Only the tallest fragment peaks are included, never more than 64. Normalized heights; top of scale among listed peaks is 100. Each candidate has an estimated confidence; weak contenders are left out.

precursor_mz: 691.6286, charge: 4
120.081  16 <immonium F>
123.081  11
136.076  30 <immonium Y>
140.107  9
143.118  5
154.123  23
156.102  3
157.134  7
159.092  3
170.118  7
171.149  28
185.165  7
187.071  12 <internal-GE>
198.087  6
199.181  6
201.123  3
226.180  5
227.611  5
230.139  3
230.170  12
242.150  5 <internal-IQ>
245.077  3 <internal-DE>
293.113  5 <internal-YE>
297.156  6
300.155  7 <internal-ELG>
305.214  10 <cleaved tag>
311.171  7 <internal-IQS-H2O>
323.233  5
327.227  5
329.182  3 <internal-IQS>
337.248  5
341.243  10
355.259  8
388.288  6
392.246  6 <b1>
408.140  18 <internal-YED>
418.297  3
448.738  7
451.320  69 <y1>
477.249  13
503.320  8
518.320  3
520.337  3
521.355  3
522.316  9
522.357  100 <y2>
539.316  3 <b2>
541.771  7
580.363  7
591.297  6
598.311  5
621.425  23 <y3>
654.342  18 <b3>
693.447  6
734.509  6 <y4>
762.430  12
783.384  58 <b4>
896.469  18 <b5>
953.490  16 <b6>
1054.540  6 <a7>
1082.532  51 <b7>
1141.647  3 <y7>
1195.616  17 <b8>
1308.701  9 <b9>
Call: (tmtpro)-SFDELGEIIQSVYEDLVAK(tmtpro)
ID confidence: 99%
Also possible: nothing close
Mods: a TMTpro tag on the N-terminus and a TMTpro tag on K19; Mass error: -0.8 ppm; Intensity explained: 65%; Bond coverage: 14 of 18; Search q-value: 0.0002; Organism: Mus musculus; Measured neutral mass: 2762.485 Da

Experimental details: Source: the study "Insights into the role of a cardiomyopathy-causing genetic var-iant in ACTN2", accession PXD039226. The sample is from Mus musculus. Recorded for this sample: strain: C57BL/6J; material: embryonic heart ventricle; time: embryonic day 15.5; multiplexed genotypes: wild type and homozygous Actn2 p.Met228Thr (6 each). The digestion used trypsin. Instrument used: Q Exactive HF.